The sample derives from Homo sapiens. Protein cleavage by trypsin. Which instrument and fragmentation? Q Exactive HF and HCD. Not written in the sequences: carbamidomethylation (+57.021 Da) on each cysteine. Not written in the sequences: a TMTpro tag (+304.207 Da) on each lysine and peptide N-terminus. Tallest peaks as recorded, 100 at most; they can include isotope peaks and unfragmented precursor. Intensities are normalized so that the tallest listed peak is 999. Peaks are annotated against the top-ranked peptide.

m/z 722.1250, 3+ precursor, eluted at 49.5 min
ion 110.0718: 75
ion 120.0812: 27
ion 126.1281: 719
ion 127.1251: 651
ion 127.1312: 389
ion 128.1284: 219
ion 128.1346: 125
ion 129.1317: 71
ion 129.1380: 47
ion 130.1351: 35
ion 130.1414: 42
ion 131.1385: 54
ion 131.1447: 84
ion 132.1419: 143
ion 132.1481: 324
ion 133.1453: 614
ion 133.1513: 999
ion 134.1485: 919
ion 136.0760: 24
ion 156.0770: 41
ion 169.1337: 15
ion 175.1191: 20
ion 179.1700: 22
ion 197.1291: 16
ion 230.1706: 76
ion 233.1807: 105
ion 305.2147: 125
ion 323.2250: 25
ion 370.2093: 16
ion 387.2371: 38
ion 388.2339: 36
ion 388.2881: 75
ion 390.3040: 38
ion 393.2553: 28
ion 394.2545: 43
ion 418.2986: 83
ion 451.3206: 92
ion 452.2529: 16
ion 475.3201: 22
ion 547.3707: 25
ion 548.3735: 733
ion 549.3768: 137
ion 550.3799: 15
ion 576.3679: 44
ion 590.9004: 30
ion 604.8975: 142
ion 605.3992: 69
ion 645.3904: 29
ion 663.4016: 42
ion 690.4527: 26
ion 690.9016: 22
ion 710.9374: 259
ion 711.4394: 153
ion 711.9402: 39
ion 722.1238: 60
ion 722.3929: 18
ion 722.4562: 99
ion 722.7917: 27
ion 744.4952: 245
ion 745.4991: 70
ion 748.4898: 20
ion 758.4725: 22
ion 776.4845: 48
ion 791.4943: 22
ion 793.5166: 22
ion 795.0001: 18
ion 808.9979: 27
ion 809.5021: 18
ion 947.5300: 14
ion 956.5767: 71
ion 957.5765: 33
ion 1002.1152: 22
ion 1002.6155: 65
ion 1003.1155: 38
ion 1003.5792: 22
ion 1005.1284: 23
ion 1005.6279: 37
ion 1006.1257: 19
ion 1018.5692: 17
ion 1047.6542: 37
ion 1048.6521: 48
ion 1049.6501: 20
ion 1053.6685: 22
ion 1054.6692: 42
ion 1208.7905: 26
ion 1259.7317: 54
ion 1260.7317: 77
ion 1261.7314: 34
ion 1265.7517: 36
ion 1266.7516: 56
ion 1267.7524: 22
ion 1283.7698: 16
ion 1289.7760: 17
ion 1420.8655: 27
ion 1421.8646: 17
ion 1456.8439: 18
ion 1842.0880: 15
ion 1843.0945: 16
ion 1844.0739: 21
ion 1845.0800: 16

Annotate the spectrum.
451.3206	y1
548.3735	y2
744.4952	y4
956.5767	y6
795.0001	y9++
418.2986	b1
475.3201	b2
576.3679	b3
663.4016	b4
776.4845	b5
1208.7905	b6
604.8975	b6++
1420.8655	b8
710.9374	b8++
808.9979	b10++
645.3904	b4-H2O
758.4725	b5-H2O
390.3040	a1
748.4898	a5
722.1238	parent+++
169.1337	int PV-CO
197.1291	int PV
305.2147	whole tag
126.1281	reporter
127.1251	reporter
127.1312	reporter
128.1284	reporter
128.1346	reporter
129.1317	reporter
129.1380	reporter
130.1351	reporter
130.1414	reporter
131.1385	reporter
131.1447	reporter
132.1419	reporter
132.1481	reporter
133.1453	reporter
133.1513	reporter
134.1485	reporter
549.3768	y2 iso1
550.3799	y2 iso2
605.3992	b6++ iso1
711.4394	b8++ iso1
711.9402	b8++ iso2
722.4562	parent+++ iso1
722.7917	parent+++ iso2
745.4991	y4 iso1
809.5021	b10++ iso1
957.5765	y6 iso1
1421.8646	b8 iso1

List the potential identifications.
- LGTSLKPDPVPK (0.99)

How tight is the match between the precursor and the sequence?
Taking 722.1222 as the calculated m/z, the error equals +3.8 ppm.

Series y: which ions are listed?
y1, y2, y4, y6 and y9.

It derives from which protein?
Histone-lysine N-methyltransferase 2C (KMT2C, Q8NEZ4), residues 4386 to 4397.

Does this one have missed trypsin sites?
The peptide contains none.